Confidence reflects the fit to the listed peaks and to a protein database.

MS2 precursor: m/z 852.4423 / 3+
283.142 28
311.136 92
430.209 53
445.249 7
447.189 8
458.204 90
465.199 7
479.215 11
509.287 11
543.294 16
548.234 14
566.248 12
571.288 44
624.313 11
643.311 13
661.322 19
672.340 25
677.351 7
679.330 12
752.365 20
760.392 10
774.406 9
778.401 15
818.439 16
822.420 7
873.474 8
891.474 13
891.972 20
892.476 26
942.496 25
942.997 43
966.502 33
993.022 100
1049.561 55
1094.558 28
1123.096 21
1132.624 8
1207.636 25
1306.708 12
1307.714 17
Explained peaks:
- 283.142: a4
- 311.136: b4
- 430.209: a5
- 458.204: b5
- 465.199: int TFES
- 479.215: int TTFE
- 509.287: y5
- 543.294: a6
- 571.288: b6
- 624.313: y6
- 672.340: b7
- 752.365: y7
- 818.439: y15^2+
- 891.972: y16^2+
- 892.476: y16^2+ M+1
- 942.496: y17^2+
- 942.997: y17^2+ M+1
- 966.502: y9
- 993.022: y18^2+
- 1049.561: y19^2+
- 1094.558: y10
- 1123.096: y20^2+
- 1207.636: y11
- 1306.708: y12
- 1307.714: y12 M+1
Putative IDs:
  [-17.0265]-QAGAFITTFESIVLQLTQDAGHPK 50%
  [-17.0265]-QAGAFLTTFESIVLQLTQDAGHPK 50%
Mass alone cannot separate the I and L versions.
Precursor neutral mass: 2554.305 Da

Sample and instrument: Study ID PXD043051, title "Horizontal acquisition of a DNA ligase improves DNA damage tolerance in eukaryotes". organism=Adineta vaga. Proteolysis: trypsin. The data come from timsTOF Pro.